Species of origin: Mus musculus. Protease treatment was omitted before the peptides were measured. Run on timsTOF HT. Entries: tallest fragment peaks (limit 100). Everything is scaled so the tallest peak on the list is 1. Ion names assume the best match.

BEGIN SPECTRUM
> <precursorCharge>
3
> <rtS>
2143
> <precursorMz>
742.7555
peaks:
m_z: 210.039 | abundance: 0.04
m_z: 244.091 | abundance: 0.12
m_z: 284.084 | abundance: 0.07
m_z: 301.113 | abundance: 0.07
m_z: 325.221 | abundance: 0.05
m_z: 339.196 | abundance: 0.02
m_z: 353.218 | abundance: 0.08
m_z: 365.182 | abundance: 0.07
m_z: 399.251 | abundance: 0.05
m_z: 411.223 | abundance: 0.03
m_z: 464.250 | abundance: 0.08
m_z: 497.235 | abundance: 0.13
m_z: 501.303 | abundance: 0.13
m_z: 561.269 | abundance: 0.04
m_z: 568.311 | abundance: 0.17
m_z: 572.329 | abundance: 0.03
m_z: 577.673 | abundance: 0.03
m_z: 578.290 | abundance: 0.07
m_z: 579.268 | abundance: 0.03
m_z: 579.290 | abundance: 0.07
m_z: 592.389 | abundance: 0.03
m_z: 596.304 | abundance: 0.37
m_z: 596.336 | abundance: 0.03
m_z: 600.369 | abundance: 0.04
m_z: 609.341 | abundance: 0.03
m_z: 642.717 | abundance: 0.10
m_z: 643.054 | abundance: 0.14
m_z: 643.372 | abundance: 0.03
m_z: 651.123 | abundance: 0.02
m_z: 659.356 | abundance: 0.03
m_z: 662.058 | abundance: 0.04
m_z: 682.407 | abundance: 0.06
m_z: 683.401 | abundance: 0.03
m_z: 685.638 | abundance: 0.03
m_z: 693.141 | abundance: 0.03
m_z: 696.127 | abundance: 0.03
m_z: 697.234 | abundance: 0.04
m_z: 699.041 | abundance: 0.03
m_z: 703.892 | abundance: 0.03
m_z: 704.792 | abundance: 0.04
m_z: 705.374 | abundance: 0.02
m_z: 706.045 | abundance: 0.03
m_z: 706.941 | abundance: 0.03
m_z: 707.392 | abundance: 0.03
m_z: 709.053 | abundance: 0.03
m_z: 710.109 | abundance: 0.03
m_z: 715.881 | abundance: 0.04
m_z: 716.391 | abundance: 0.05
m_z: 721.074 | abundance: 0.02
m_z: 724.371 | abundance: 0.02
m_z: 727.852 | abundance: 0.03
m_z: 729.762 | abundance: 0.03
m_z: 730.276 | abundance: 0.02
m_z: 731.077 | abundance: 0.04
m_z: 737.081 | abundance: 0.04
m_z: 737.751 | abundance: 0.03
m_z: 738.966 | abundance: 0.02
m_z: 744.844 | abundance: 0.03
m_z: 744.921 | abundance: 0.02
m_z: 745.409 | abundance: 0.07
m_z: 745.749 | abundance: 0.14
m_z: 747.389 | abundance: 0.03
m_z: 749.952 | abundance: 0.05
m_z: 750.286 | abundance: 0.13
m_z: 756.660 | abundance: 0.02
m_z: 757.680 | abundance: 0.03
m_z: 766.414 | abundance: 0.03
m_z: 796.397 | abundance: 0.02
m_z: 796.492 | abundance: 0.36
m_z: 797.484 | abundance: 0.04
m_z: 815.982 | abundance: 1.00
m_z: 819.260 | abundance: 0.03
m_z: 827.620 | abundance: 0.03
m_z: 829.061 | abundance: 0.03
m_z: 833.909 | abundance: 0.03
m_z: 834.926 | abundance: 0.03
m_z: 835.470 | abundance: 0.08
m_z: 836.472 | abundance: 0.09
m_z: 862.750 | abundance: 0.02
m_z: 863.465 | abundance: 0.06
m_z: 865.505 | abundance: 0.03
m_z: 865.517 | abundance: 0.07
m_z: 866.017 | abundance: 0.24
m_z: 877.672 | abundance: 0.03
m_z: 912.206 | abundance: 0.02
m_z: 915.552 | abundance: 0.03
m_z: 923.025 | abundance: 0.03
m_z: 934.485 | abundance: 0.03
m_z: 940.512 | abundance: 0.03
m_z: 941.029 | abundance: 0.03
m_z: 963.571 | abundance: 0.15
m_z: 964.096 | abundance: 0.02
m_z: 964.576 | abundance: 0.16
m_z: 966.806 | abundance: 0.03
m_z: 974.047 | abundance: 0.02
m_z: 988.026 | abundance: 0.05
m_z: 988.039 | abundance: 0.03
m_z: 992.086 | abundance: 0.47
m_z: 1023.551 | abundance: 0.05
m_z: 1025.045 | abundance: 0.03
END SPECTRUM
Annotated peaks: 501.303 (y5), 600.369 (y6 +V), 796.492 (y8 +PV), 682.407 (y13 2+), 815.982 (y16 2+ +PGL), 865.517 (y17 2+ +V), 963.571 (y19 2+ +PV), 642.717 (y19 3+), 992.086 (y20 2+ +G), 244.091 (b2 +DQ), 301.113 (b3 +G), 497.235 (b5 +PV), 596.304 (b6 +V), 863.465 (b9 +PGL), 715.881 (b14 2+), 940.512 (b19 2+), 284.084 (b3-NH3), 578.290 (b6-H2O), 579.268 (b6-NH3), 568.311 (a6), 835.470 (a9), 737.081 (precursor-NH3 3+), 353.218 (internal GPVV), 643.054 (y19 3+ isotope)
Ranking:
1) DQGPVVPGLPKDQVPVVPGSLK (strong, 90%)
Modifications: none
Molecular formula: C101H168N26O30
Calculated monoisotopic mass: 2225.2420 Da
Intensity explained: 55%
Bond coverage: 9 of 21
Organism: Mus musculus
Residues the ladder does not order: D1-Q2, P4-V5, P7-L9, P10-V14, P15-V16, P18-G19, S20-K22